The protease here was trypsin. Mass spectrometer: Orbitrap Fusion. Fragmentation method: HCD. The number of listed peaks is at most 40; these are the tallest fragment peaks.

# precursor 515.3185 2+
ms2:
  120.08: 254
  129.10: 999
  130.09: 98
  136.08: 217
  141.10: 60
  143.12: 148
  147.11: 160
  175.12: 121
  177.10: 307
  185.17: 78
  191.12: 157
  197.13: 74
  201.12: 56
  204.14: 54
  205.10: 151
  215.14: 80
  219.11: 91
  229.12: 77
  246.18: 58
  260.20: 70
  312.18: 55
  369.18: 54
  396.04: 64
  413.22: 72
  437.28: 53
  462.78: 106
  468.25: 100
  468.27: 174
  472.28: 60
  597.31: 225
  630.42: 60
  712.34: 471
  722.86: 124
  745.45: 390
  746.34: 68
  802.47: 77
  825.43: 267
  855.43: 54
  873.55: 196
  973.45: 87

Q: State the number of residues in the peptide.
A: Peptide length = 9 residues.

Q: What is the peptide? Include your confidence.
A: [+57.0215]-VKDALSVIK, probability 85%

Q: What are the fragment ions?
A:
129.10	a1
745.45	y7
873.55	y8
147.11	y1
130.09	y1-NH3
215.14	y4-NH3++
260.20	y2
630.42	y6
437.28	y8++